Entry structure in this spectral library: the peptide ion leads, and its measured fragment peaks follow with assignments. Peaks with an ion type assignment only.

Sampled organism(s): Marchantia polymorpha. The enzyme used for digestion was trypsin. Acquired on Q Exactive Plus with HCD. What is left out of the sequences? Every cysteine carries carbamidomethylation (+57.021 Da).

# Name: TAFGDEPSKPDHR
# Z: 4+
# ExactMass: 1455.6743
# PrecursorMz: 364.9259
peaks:
102.06,0.285 <immonium E>
120.08,1.000 <immonium F>
145.10,0.498 <a2>
157.10,0.048 <int. PS-CO>
173.05,0.046 <int. GD>
173.09,0.180 <b2>
175.12,0.177 <y1>
177.10,0.053 <int. FG-CO>
185.09,0.054 <int. PS>
198.12,0.031 <int. SK-H2O>
205.10,0.062 <int. FG>
216.13,0.129 <int. SK>
262.63,0.069 <y4^2>
279.48,0.082 <y7^3>
294.17,0.041 <y2-H2O>
312.18,0.647 <y2>
320.12,0.183 <int. FGD>
370.19,0.044 <y6^2>
418.72,0.239 <y7^2>
427.20,0.032 <y3>
474.24,0.085 <y8-H2O^2>
483.24,0.033 <y8^2>
524.26,0.384 <y4>
560.26,0.038 <y10-H2O^2>
569.27,0.076 <y10^2>
652.35,0.043 <y5>
739.38,0.069 <y6>
836.44,0.034 <y7>
$$$$
Estimated probability: 0.99

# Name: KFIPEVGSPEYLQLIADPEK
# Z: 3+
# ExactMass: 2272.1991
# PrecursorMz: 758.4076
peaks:
101.07,0.131 <immonium Q>
120.08,0.134 <immonium F>
129.10,0.198 <y1-H2O>
136.08,0.741 <immonium Y>
147.11,0.179 <y1>
199.11,0.137 <int. PE-CO>
227.10,0.481 <int. PE>
242.15,0.190 <int. LQ>
286.14,0.118 <int. EVG>
326.17,0.123 <int. PEV>
371.24,0.102 <b3-H2O>
373.21,1.000 <y3>
389.25,0.379 <b3>
390.17,0.103 <int. PEY>
448.25,0.071 <y8-H2O^2>
470.22,0.132 <y4-H2O>
488.23,0.281 <y4>
559.27,0.429 <y5>
615.35,0.094 <b5>
624.32,0.085 <b11^2>
672.35,0.689 <y6>
714.42,0.125 <b6>
744.89,0.079 <b13^2>
785.44,0.580 <y7>
801.43,0.075 <b14^2>
858.47,0.237 <b8>
896.48,0.184 <y8-NH3>
913.50,0.341 <y8>
1026.58,0.159 <y9>
1084.56,0.424 <b10>
1189.64,0.080 <y10>
1247.63,0.320 <b11>
1360.72,0.115 <b12>
$$$$
Estimated probability: 0.99

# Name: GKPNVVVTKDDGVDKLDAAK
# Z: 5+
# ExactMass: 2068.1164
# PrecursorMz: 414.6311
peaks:
129.10,1.000 <y1-H2O>
130.09,0.205 <y1-NH3>
147.11,0.263 <y1>
159.08,0.104 <int. DA-CO>
186.12,0.109 <b2>
187.07,0.134 <int. DA>
201.12,0.129 <y2-NH3>
212.10,0.264 <int. PN>
218.15,0.095 <y2>
230.15,0.091 <int. TK>
289.19,0.153 <y3>
311.17,0.257 <int. PNV>
380.19,0.240 <b4-NH3>
397.22,0.128 <b4>
404.21,0.107 <y4>
458.76,0.112 <y9^2>
459.24,0.301 <y13^3>
479.26,0.233 <b5-NH3>
492.26,0.321 <y14^3>
496.29,0.508 <b5>
517.30,0.138 <y5>
525.29,0.080 <y15^3>
573.78,0.251 <y11^2>
637.83,0.298 <y12^2>
688.36,0.391 <y13^2>
760.42,0.120 <y7>
1146.56,0.106 <y11>
$$$$
Estimated probability: 0.99

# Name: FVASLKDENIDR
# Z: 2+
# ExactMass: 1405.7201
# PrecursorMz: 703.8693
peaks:
120.08,0.540 <immonium F>
171.11,0.112 <int. VA>
175.12,0.872 <y1>
200.14,0.153 <int. NI-CO>
219.15,1.000 <a2>
228.13,0.214 <int. NI>
247.14,0.695 <b2>
318.18,0.210 <b3>
387.20,0.187 <b4-H2O>
405.21,0.103 <b4>
445.22,0.179 <y7^2>
545.28,0.197 <y9^2>
571.79,0.219 <y10-H2O^2>
580.80,0.957 <y10^2>
630.33,0.193 <y11^2>
646.31,0.221 <y5>
694.85,0.135 <precursor-H2O^2>
761.34,0.331 <y6>
889.44,0.622 <y7>
1002.51,0.340 <y8>
1089.56,0.467 <y9>
1160.59,0.779 <y10>
$$$$
Estimated probability: 0.99

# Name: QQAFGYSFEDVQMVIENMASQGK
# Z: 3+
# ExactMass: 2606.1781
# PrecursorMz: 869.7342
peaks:
101.07,0.231 <a1>
104.05,0.266 <immonium M>
120.08,0.809 <immonium F>
129.10,0.158 <y1-H2O>
187.11,0.159 <y2-NH3>
204.13,0.542 <y2>
216.10,0.216 <int. SQ>
228.13,0.159 <int. VQ>
240.10,0.150 <b2-NH3>
244.09,0.490 <int. EN>
311.13,0.298 <b3-NH3>
314.18,0.146 <y3-H2O>
315.16,0.203 <y3-NH3>
328.16,0.146 <b3>
332.19,0.324 <y3>
357.17,0.381 <int. IEN>
392.14,0.175 <int. FED>
419.22,0.642 <y4>
479.17,0.310 <int. SFED>
490.26,0.361 <y5>
515.22,0.258 <b5-NH3>
621.30,0.192 <y6>
678.29,0.218 <b6-NH3>
695.31,0.364 <b6>
735.34,0.500 <y7>
782.34,0.171 <b7>
864.38,0.715 <y8>
977.46,1.000 <y9>
1076.53,0.577 <y10>
1155.46,0.162 <b10-H2O>
1173.48,0.454 <b10>
1207.57,0.377 <y11>
1335.63,0.179 <y12>
1400.60,0.144 <b12>
$$$$
Estimated probability: 0.99